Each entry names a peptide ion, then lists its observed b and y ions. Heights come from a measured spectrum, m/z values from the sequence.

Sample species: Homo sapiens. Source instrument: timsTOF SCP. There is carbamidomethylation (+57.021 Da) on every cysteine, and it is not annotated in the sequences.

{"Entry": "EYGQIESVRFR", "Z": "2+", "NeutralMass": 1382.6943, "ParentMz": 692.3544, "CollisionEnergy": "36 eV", "msms": {"1091.596": [7841, "y9"], "906.516": [4707, "y7"], "906.420": [4118, "b8"], "793.432": [5883, "y6"], "720.320": [6371, "b6"], "664.389": [6664, "y5"], "591.277": [9999, "b5"], "478.193": [6762, "b4"], "322.187": [8725, "y2"], "293.113": [6078, "b2"]}}

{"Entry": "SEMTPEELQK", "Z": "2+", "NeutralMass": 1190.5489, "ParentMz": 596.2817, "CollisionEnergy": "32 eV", "msms": {"975.482": [2424, "y8"], "844.441": [2761, "y7"], "804.308": [1291, "b7"], "743.393": [9999, "y6"], "675.265": [1239, "b6"], "646.341": [602, "y5"], "517.298": [1186, "y4"], "449.170": [1451, "b4"], "388.255": [832, "y3"], "348.122": [2265, "b3"], "217.082": [1911, "b2"]}}

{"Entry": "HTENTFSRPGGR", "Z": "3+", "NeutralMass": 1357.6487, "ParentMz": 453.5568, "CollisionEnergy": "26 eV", "msms": {"817.348": [798, "b7"], "776.416": [2118, "y7"], "730.315": [1632, "b6"], "629.348": [3091, "y6"], "611.302": [9999, "y11++"], "583.247": [1875, "b5"], "560.778": [4895, "y10++"], "496.257": [4480, "y9++"], "487.228": [3542, "b8++"], "482.199": [2326, "b4"], "388.712": [1180, "y7++"], "386.215": [2326, "y4"], "368.156": [3020, "b3"]}}

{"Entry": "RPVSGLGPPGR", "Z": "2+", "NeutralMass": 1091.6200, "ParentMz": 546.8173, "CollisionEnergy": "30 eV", "msms": {"936.526": [3654, "y10"], "918.516": [1655, "b10"], "740.405": [6967, "y8"], "667.389": [9999, "b7"], "653.373": [4138, "y7"], "610.367": [8622, "b6"], "596.352": [5722, "y6"], "497.283": [4758, "b5"], "483.267": [3794, "y5"], "353.230": [8070, "b3"]}}

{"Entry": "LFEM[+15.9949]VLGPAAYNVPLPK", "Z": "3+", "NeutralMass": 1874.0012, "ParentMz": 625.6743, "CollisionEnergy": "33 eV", "msms": {"1239.710": [1367, "y12"], "972.551": [4389, "y9"], "901.514": [9999, "y8"], "806.412": [5541, "b7"], "667.414": [4028, "y6"], "553.371": [4172, "y5"], "537.238": [5898, "b4"], "535.306": [9999, "y10++"], "454.302": [6259, "y4"]}}

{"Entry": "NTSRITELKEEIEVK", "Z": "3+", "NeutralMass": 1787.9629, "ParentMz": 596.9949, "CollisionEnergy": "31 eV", "msms": {"874.488": [6220, "y7"], "802.405": [5512, "b7"], "787.443": [9999, "y13++"], "772.402": [4724, "b13++"], "746.393": [4331, "y6"], "673.363": [1732, "b6"], "617.350": [7714, "y5"], "586.817": [8031, "b10++"], "572.315": [4960, "b5"], "488.308": [6454, "y4"], "459.231": [4567, "b4"], "437.748": [5356, "y7++"]}}

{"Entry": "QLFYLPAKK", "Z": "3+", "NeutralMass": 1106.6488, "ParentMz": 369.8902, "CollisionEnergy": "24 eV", "msms": {"719.445": [4411, "y6"], "552.282": [4118, "b4"], "443.298": [9999, "y4"], "389.218": [9511, "b3"], "346.245": [7841, "y3"], "275.208": [6664, "y2"]}}

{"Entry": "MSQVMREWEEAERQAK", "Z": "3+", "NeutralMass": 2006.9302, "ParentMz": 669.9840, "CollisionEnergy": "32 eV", "msms": {"938.952": [4167, "y15++"], "831.432": [4582, "y7"], "831.407": [1198, "y13++"], "781.873": [5366, "y12++"], "716.352": [4323, "y11++"], "702.389": [1459, "y6"], "631.352": [3281, "y5"], "524.739": [9999, "b8++"], "502.310": [3125, "y4"], "446.207": [4426, "b4"]}}

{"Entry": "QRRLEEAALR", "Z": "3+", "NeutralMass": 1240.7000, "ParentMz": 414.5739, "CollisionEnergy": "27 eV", "msms": {"688.362": [9999, "y6"], "559.320": [4223, "y5"], "557.328": [2231, "y9++"], "534.301": [4065, "b9++"], "477.759": [4262, "b8++"], "442.241": [5097, "b7++"], "430.277": [3706, "y4"], "406.722": [4541, "b6++"], "359.240": [3425, "y3"], "342.201": [5141, "b5++"], "288.203": [4182, "y2"], "285.167": [2549, "b2"]}}

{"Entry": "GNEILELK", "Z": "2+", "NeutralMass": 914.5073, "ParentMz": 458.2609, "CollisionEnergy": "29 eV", "msms": {"744.450": [2614, "y6"], "656.325": [1153, "b6"], "615.408": [3486, "y5"], "527.282": [1205, "b5"], "502.324": [9999, "y4"], "414.198": [1743, "b4"], "389.239": [2384, "y3"], "301.114": [3205, "b3"], "260.197": [2435, "y2"]}}

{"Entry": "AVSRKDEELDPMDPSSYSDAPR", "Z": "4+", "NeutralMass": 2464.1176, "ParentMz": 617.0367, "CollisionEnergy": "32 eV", "msms": {"1240.617": [6874, "b11"], "1143.564": [5761, "b10"], "915.453": [5556, "b8"], "882.395": [4582, "y8"], "795.363": [4306, "y7"], "786.410": [7221, "b7"], "743.846": [9999, "b13++"], "708.331": [4167, "y6"], "686.332": [6318, "b12++"], "657.368": [3056, "b6"], "620.812": [833, "b11++"], "572.286": [4375, "b10++"], "545.268": [3471, "y5"], "514.772": [8124, "b9++"], "490.228": [4931, "y9++"], "458.236": [6386, "y4"], "343.209": [3681, "y3"]}}

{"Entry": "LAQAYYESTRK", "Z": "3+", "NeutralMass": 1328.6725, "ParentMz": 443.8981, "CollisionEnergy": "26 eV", "msms": {"1017.500": [5302, "y8"], "946.463": [7045, "y7"], "783.400": [8349, "y6"], "620.336": [5825, "y5"], "608.801": [6694, "y10++"], "592.291": [956, "b10++"], "573.283": [6259, "y9++"], "547.287": [7480, "b5"], "509.254": [9999, "y8++"], "491.294": [6606, "y4"], "473.735": [6000, "y7++"], "404.262": [6869, "y3"], "392.203": [8954, "y6++"], "384.224": [6000, "b4"], "313.187": [6694, "b3"], "303.214": [8608, "y2"]}}

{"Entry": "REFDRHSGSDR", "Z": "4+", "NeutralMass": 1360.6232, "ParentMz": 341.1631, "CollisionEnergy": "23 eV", "msms": {"704.347": [3120, "b5"], "658.290": [2866, "y6"], "603.268": [9999, "y10++"], "548.246": [4267, "b4"], "521.231": [4841, "y5"], "465.213": [7768, "y8++"], "434.199": [5161, "y4"], "433.219": [3567, "b3"], "421.207": [2802, "b6++"], "377.178": [6498, "y3"], "352.677": [8407, "b5++"], "290.146": [3249, "y2"]}}